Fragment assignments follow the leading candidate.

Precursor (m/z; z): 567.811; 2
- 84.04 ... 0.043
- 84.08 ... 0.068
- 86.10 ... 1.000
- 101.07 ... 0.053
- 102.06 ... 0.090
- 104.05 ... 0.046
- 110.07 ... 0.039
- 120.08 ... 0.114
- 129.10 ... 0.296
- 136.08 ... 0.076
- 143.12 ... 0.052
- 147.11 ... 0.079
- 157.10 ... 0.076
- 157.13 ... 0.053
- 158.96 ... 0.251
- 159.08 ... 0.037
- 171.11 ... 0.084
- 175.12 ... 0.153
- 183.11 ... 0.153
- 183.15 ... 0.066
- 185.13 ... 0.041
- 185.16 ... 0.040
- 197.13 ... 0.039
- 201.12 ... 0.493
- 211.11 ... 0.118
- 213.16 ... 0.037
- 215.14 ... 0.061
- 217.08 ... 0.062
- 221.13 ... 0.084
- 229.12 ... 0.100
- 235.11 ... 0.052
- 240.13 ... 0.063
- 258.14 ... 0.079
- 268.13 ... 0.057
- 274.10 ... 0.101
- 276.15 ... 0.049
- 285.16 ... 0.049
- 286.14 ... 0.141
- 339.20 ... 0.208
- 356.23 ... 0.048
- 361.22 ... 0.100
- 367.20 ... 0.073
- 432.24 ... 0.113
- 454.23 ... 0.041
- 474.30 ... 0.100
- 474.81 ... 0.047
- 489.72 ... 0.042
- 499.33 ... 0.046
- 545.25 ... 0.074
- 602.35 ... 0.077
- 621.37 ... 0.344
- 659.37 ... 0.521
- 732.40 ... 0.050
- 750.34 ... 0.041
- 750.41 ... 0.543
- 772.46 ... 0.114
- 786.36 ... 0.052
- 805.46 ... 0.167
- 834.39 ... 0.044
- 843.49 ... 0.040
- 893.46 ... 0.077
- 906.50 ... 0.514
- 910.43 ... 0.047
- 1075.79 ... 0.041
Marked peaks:
175.12,y1
361.22,y3
474.30,y4
621.37,y5
750.41,y6
906.50,y8
229.12,b2
286.14,b3
732.40,y6-H2O
211.11,b2-H2O
268.13,b3-H2O
367.20,b4-H2O
102.06,a1
201.12,a2
258.14,a3
129.10,int. VG-CO
157.10,int. VG
84.04,Imm-E-H2O
86.10,Imm-L/I
120.08,Imm-F
Rank 1: EVGVEFLSVR
How sure: 0.99
Calculated monoisotopic mass: 1133.6081 Da; Matched intensity: 56%; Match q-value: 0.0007; Protein: Uncharacterized protein (NCAV_1162, A0A2K5ARU7); Residues: 39-48; Species: Candidatus Nitrosocaldus; Precursor neutral mass: 1133.607 Da; Cleavage: one end was not made by the enzyme; Stretches of unproven order: E1-V2, S8-V9

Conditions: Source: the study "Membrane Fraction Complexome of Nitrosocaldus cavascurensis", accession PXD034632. The origin of the sample is Candidatus Nitrosocaldus cavascurensis. Cleavage enzyme: trypsin. The instrument in this experiment was Q Exactive HF. The software merged each recognised isotope cluster into one peak at charge 1.